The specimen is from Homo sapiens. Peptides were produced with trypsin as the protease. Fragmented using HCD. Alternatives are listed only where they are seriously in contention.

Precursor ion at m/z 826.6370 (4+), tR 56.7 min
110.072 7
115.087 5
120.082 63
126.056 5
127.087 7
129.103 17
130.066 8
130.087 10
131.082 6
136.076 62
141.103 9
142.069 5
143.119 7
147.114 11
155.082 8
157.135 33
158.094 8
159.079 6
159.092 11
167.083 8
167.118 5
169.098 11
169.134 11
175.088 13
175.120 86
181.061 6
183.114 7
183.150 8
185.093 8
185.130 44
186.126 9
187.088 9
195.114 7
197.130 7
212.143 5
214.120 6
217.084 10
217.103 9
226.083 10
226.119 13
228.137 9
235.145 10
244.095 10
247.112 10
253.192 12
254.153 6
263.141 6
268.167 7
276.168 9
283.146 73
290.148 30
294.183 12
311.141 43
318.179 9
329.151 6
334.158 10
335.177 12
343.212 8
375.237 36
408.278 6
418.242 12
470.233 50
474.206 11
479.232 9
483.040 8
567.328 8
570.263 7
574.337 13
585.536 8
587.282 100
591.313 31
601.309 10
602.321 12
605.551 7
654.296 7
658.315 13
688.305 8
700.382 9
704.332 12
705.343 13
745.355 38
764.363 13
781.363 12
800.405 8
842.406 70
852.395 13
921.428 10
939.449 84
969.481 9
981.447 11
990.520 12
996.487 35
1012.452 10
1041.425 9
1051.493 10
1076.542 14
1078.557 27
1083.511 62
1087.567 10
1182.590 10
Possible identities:
1. N[+0.9840]QDEINKNVMSAFGLTDDQVSGPPSAPAEDR, speculative, 30%
2. NQ[+0.9840]DEINKNVMSAFGLTDDQVSGPPSAPAEDR, speculative, 20%
3. NQDEIN[+0.9840]KNVMSAFGLTDDQVSGPPSAPAEDR, speculative, 15%
4. NQDEINKN[+0.9840]VMSAFGLTDDQVSGPPSAPAEDR, speculative, 10%
The fragments leave the site open.
Measured neutral mass: 3302.519 Da
Annotation under the best match:
m/z 120.08: immonium F
m/z 127.09: internal GP-CO
m/z 131.08: internal SA-CO
m/z 141.10: internal AP-CO
m/z 155.08: internal GP
m/z 158.09: y1-NH3+
m/z 159.08: internal SA
m/z 167.08: internal PS-H2O
m/z 167.12: internal PP-CO
m/z 169.10: internal AP
m/z 175.12: y1+
m/z 185.09: internal PS
m/z 186.13: internal NV-CO
m/z 195.11: internal PP
m/z 214.12: internal NV
m/z 217.08: internal TD
m/z 226.08: b2-H2O+
m/z 228.14: internal IN
m/z 244.10: b2+
m/z 290.15: y2+
m/z 470.23: y9++
m/z 570.26: y5-NH3+
m/z 587.28: y5+
m/z 658.32: y6+
m/z 704.33: y14-H2O++
m/z 745.36: y7+
m/z 842.41: y8+
m/z 939.45: y9+
m/z 996.49: y10+
m/z 1083.51: y11+
m/z 1182.59: y12+